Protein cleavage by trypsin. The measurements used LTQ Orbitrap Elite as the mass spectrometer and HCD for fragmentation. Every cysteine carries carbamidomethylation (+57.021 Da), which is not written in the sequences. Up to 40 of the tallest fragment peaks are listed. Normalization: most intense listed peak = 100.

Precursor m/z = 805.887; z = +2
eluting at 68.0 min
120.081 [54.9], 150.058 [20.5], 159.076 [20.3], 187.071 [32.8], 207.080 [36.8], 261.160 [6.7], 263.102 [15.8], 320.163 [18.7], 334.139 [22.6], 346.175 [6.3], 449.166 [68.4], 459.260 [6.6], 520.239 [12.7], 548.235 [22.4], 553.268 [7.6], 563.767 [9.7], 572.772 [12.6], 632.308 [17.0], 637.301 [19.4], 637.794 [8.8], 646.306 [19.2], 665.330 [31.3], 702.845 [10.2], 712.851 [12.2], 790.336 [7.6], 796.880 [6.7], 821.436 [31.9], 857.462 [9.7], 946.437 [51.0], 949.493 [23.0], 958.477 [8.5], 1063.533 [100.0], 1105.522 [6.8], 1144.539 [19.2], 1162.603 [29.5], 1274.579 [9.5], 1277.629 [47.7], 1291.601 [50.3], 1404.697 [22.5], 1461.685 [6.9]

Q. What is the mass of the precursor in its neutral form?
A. Result 1609.759 Da; calc: (m/z − 1.00728) × 2.

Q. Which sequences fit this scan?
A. DAFDVNQRPTFLGM (confidence 0.99)

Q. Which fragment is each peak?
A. 120.08 is imm(F); 150.06 is y1; 159.08 is a2; 187.07 is b2; 207.08 is y2; 261.16 is internal FL; 263.10 is internal FD; 320.16 is y3; 334.14 is b3; 346.18 is internal PTF; 449.17 is b4; 459.26 is internal PTFL; 520.24 is a5; 548.24 is b5; 563.77 is b10-H2O^2; 572.77 is b10^2; 637.30 is b11-H2O^2; 637.79 is b11-NH3^2; 646.31 is b11^2; 665.33 is y6; 702.85 is b12^2; 712.85 is y12^2; 790.34 is b7; 796.88 is precursor-H2O^2; 821.44 is y7; 946.44 is b8; 949.49 is y8; 1063.53 is y9; 1144.54 is b10; 1162.60 is y10; 1274.58 is b11-NH3; 1277.63 is y11; 1291.60 is b11; 1404.70 is b12

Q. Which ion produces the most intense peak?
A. For m/z 1063.533, the assignment is y9: the last 9 residues (NQRPTFLGM), charge 1+.

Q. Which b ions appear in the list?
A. b2, b3, b4, b5, b7, b8, b10, b11 and b12.

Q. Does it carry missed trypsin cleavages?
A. No.

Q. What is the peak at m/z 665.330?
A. At m/z 665.330: y6, corresponding to the last 6 residues (PTFLGM), charge 1+.